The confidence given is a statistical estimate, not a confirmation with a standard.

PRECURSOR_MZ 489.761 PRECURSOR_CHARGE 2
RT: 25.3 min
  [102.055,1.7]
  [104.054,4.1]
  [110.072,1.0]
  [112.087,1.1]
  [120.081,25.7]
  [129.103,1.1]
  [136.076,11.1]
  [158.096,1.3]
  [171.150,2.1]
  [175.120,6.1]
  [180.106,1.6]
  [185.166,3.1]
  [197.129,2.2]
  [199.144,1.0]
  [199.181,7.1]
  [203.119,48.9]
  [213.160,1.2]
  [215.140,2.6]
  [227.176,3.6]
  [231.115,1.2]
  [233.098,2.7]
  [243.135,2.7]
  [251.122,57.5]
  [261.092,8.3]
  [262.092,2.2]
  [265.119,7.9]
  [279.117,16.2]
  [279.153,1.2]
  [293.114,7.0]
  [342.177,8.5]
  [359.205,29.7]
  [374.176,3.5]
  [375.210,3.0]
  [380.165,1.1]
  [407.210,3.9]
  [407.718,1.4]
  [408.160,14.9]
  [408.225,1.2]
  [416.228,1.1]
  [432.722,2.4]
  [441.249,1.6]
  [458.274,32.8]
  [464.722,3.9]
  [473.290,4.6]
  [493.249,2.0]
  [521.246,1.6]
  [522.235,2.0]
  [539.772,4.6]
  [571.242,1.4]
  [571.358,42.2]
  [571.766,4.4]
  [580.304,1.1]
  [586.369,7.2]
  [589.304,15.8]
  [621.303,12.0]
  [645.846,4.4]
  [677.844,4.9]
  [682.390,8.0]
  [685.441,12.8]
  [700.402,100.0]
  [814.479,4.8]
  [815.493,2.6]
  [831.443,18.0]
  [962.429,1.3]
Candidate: FMEIVPSR (high, 99%)
Modified residues: none
Chemical formula: C44H71N11O12S
Explained intensity: 67%
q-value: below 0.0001
Protein's organism: Methanococcus maripaludis
Residues the ladder does not order: P6-S7
Peak labels:
imm. E: 102.06
imm. M: 104.05
imm. R-NH3: 112.09
imm. F: 120.08
y(1): 175.12
IV-CO internal: 185.17
VP internal: 197.13
IV internal: 213.16
EI-CO internal: 215.14
ME-CO internal: 233.10
EI internal: 243.14
a(2): 251.12
ME internal: 261.09
b(2): 279.12
y(3)-NH3: 342.18
y(3): 359.21
MEI internal: 374.18
a(3): 380.17
b(3): 408.16
y(7)++: 416.23
y(4)-NH3: 441.25
y(4): 458.27
a(4): 493.25
b(4): 521.25
y(5): 571.36
y(6)-H2O: 682.39
y(6): 700.40
y(7): 831.44

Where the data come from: Organisms in this study: Nitratidesulfovibrio vulgaris str. Hildenborough and Methanococcus maripaludis S2. Conditions of this sample: material: whole cells; medium: CCMA medium, anaerobic, 37 °C; time: stationary phase. Proteins were proteolysed with trypsin. The peptide ions were fragmented by HCD; the mass spectrometer was Orbitrap Exploris 480.